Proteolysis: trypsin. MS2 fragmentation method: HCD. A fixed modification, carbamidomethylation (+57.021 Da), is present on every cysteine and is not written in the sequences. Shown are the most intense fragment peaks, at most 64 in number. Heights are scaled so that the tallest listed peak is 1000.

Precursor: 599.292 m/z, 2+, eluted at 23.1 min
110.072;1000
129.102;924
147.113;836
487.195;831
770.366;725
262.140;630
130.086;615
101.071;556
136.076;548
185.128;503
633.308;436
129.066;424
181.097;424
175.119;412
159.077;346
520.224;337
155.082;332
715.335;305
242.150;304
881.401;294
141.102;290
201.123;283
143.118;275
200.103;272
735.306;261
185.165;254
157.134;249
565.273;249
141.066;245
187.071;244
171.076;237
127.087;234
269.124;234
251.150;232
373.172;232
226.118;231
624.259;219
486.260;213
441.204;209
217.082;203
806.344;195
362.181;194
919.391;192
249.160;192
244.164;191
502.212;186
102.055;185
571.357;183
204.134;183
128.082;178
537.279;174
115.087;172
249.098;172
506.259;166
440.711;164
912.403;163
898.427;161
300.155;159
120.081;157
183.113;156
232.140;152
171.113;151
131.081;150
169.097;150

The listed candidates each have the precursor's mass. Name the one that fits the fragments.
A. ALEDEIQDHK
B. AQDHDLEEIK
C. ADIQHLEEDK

Candidate C, ADIQHLEEDK.

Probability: 0.99
Assigned peaks: 147.113 y1+, 262.140 y2+, 520.224 y4+, 633.308 y5+, 770.366 y6+, 898.427 y7+, 506.259 y8++, 187.071 b2+, 300.155 b3+, 565.273 b5+, 129.102 y1-H2O+, 130.086 y1-NH3+, 373.172 y3-H2O+, 502.212 y4-H2O+, 881.401 y7-NH3+, 440.711 y7-H2O++, 441.204 y7-NH3++, 159.077 a2+, 537.279 a5+, 101.071 immonium Q, 102.055 immonium E, 110.072 immonium H